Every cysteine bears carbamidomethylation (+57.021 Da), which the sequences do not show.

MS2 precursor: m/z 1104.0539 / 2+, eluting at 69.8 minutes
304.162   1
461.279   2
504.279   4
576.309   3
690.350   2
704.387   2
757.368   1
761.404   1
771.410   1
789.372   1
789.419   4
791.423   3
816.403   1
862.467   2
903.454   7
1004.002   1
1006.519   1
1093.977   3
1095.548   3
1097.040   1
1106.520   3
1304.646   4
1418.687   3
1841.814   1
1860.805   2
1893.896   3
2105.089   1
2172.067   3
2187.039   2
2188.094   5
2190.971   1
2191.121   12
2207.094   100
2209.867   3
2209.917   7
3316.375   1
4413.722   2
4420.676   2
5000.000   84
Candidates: {"LSIFDGGVNPSNGSASSISIER": "confident"}
Chemical formula: C93H151N27O35 | Monoisotopic mass: 2206.0866 Da | Precursor mass error: +3.0 ppm | Matched intensity: 52% | Backbone bonds with an ion: 13 of 21 | Neutral mass: 2206.093 Da | Residues the ladder does not order: L1-S2, P10-N12, G13-S14, S17-I18, S19-I20, E21-R22
Fragment matches:
304.162   1 = y2
461.279   2 = b4
504.279   4 = y4
576.309   3 = b5
690.350   2 = b7
704.387   2 = y6
757.368   1 = unknown
761.404   1 = unknown
771.410   1 = b8-H2O
789.372   1 = unknown
789.419   4 = b8
791.423   3 = y7
816.403   1 = y17^2+
862.467   2 = y8
903.454   7 = b9
1004.002   1 = y20^2+
1006.519   1 = y10
1093.977   3 = unknown
1095.548   3 = p-NH3^2+
1097.040   1 = unknown
1106.520   3 = unknown
1304.646   4 = y13
1418.687   3 = y14
1841.814   1 = unknown
1860.805   2 = unknown
1893.896   3 = y19
2105.089   1 = unknown
2172.067   3 = unknown
2187.039   2 = unknown
2188.094   5 = unknown
2190.971   1 = unknown
2191.121   12 = unknown
2207.094   100 = p
2209.867   3 = unknown
2209.917   7 = unknown
3316.375   1 = unknown
4413.722   2 = unknown
4420.676   2 = unknown
5000.000   84 = unknown

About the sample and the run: Sample from Adineta vaga. Sample conditions: material: whole animal soluble protein extract. Peptides were produced with trypsin as the protease. Mass spectrometer used: timsTOF Pro.